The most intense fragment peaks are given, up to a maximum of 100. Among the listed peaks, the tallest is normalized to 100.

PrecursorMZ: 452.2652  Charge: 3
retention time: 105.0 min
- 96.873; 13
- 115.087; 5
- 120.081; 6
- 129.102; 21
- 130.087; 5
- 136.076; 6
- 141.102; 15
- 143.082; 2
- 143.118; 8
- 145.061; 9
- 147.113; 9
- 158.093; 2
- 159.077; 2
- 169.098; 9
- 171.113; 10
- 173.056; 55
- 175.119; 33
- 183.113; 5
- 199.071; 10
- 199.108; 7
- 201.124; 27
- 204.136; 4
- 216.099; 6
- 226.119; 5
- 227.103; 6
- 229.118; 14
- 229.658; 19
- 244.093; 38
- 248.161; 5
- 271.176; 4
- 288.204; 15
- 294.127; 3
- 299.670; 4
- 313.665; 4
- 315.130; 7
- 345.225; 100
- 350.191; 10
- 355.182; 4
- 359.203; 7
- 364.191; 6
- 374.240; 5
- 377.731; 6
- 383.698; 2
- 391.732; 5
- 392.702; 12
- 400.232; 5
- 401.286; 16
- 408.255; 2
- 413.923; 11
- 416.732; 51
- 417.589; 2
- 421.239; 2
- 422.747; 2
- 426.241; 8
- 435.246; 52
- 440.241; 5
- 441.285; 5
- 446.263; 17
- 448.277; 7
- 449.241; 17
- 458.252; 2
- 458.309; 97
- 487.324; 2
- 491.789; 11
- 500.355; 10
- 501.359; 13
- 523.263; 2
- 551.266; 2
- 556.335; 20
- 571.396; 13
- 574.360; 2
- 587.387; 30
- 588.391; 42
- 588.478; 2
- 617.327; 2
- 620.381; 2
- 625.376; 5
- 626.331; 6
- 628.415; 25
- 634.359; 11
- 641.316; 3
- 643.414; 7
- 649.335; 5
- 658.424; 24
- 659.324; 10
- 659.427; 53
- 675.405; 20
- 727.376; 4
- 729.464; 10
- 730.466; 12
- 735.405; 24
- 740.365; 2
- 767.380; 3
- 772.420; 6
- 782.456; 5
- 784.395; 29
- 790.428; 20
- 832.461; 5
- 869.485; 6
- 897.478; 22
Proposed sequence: DKRPETGLLGLR, probability 0.99
PTMs: none
Molecular formula: C58H103N19O18
Theoretical neutral mass: 1353.7728 Da
Matched intensity: 38%
Bond coverage: 10 of 11
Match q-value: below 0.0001
Neutral mass: 1353.774 Da
Order not fixed by the main ion series: P4-E5
Labelled peaks: 345.225 [y3] | 458.309 [y4] | 175.119 [y1] | 784.395 [b7] | 628.415 [y6] | 897.478 [b8] | 556.335 [y10++] | 229.658 [y4++] | 449.241 [b8++] | 446.263 [parent-H2O+++] | 288.204 [y2] | 571.396 [y5] | 392.702 [b7++] | 413.923 [y11+++] | 729.464 [y7] | 626.331 [b5] | 869.485 [a8] | 364.191 [b6++] | 227.103 [b2-NH3] | 400.232 [b3] | 440.241 [b8-H2O++] | 441.285 [y4-NH3] | 226.119 [b2-H2O] | 313.665 [b5++] | 727.376 [b6] | 271.176 [y2-NH3] | 355.182 [b6-H2O++] | 383.698 [b7-H2O++] | 158.093 [y1-NH3] | 620.381 [y11++] | 421.239 [y8-NH3++]

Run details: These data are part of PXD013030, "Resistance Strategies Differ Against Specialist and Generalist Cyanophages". Sample details: organism: Synechococcus; treatment: cyanophage infection. Digested with trypsin. The spectra come from Q Exactive, and fragmentation was by HCD.